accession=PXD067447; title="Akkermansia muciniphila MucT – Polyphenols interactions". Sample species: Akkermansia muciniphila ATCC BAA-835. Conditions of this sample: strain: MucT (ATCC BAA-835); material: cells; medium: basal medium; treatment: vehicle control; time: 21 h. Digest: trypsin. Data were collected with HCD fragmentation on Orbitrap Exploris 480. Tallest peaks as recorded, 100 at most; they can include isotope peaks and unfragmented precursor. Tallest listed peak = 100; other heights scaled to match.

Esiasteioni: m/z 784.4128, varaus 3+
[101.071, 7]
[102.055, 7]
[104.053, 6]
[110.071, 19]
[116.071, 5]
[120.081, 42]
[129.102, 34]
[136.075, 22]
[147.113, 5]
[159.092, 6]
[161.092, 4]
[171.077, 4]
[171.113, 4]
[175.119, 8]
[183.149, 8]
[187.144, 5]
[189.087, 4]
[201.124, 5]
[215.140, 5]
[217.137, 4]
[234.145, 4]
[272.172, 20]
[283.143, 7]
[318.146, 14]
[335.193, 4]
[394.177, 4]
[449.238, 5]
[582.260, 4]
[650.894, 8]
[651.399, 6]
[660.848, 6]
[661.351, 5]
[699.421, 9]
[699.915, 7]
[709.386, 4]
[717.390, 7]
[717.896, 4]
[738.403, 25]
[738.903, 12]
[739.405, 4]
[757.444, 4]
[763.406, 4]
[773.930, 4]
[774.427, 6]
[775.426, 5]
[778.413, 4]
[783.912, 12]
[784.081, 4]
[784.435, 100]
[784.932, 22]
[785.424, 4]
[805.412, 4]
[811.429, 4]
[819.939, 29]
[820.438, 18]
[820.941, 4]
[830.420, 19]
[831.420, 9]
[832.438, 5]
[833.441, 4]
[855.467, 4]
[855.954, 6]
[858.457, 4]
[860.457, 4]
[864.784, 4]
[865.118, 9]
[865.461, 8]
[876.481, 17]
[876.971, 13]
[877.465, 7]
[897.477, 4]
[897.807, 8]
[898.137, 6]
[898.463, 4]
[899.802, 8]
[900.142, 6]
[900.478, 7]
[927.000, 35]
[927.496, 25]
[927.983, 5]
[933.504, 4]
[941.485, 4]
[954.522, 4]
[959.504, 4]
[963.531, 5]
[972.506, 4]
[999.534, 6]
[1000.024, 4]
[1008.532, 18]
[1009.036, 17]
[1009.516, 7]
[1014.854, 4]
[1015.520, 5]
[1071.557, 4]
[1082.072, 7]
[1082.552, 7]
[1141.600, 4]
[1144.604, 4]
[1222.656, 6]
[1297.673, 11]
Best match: STFYTIYPRPPYGVFLNTSK
Probability correct: 0.90
PTMs: none
Bonds covered: 12 of 19
From protein: Extracellular solute-binding protein family 5 (Amuc_1853, B2UN56)
Location: 392-411
Organism: Akkermansia muciniphila
Order not shown by the fragments: S1-T2, P8-R9, P10-V14, F15-L16
Peak labels:
120.081  F immonium
129.102  y1-H2O
136.075  Y immonium
147.113  y1
159.092  y3-H2O^2
161.092  a2
171.077  b2-H2O
189.087  b2
234.145  y2
318.146  b3-H2O
335.193  y3
449.238  y4
582.260  b5-H2O
709.386  y6
738.403  y13^2
738.903  y13^2 iso1
739.405  y13^2 iso2
778.413  precursor-H2O^3
811.429  y14-NH3^2
819.939  y14^2
820.438  y14^2 iso1
820.941  y14^2 iso2
876.481  y15^2
927.000  y16^2
927.496  y16^2 iso1
999.534  y17-H2O^2
1008.532  y17^2
1009.036  y17^2 iso1
1082.072  y18^2
1222.656  y11